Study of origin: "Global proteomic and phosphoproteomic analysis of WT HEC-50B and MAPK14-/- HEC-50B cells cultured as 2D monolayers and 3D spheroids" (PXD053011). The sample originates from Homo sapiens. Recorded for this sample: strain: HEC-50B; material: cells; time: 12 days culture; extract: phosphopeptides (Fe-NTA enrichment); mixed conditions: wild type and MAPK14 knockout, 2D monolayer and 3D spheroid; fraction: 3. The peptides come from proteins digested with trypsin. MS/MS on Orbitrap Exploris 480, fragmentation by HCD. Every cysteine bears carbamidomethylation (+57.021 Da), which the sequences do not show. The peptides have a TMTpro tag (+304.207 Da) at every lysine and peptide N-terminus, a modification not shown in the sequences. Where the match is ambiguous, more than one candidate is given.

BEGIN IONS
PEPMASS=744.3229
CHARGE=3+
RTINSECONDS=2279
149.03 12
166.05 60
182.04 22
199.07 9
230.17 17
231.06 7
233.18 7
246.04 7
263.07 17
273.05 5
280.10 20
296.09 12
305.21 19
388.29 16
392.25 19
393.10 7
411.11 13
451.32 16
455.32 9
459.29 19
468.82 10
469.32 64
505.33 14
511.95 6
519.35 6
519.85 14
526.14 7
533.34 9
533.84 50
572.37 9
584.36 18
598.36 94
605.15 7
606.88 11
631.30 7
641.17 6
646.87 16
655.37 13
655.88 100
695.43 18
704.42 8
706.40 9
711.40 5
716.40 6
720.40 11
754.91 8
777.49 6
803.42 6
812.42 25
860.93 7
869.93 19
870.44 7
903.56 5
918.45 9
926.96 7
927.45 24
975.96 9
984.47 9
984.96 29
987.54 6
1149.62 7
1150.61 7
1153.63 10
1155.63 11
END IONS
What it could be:
1) SLKEEDES[+79.9663]DDDNM[+15.9949] (confidence 0.99)
PTMs: phosphorylation on S8 and oxidation on M13; Theoretical neutral mass: 2229.9482 Da; Precursor mass error: -0.6 ppm; Cleavages seen: 9 of 12; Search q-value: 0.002; Protein match: Proteasome subunit alpha type-3 (PSMA3, P25788); Order not fixed by the main ion series: S8-D11
Peak identities: 166.05 [y1], 231.06 [internal-DD], 263.07 [y2-NH3], 280.10 [y2], 305.21 [tag ion], 392.25 [b1], 469.32 [b3++], 505.33 [b2], 533.84 [b4++], 598.36 [b5++], 646.87 [b6-H2O++], 655.88 [b6++], 720.40 [b7++], 754.91 [b8-H3PO4++], 812.42 [b9-H3PO4++], 869.93 [b10-H3PO4++], 927.45 [b11-H3PO4++], 984.47 [b12-H3PO4++]